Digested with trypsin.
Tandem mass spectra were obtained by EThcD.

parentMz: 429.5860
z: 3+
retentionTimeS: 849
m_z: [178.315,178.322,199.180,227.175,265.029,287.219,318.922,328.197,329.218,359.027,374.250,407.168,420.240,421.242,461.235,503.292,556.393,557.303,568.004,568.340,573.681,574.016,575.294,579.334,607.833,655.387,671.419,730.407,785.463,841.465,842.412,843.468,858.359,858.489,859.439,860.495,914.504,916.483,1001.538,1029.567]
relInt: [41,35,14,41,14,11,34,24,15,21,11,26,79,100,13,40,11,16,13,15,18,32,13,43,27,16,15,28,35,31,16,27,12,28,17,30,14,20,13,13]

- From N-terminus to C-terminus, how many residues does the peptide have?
  11 residues long.

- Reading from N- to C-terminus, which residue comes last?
  K, that is, lysine.

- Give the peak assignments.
  z5 at 556.393, z6 +D at 671.419, z7 +N at 785.463, z8 +E at 914.504, z9 +S at 1001.538, c2 +RL at 287.219, c3 +S at 374.250, c4 +E at 503.292, c8 at 916.483, c9 +L at 1029.567, c10++ +K at 579.334

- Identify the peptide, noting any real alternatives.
  RLSENDALLKK
Match probability: 0.99
Next best: none in contention

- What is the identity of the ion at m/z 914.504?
  The peak at m/z 914.504 is assigned to z8, which represents the last 8 residues (ENDALLKK), charge 1+.

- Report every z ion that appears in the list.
  z5, z6, z7, z8 and z9.

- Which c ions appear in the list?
  c2, c3, c4, c8, c9 and c10.

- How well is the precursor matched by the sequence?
  theoretical_mz=429.5857; error=+0.6 ppm.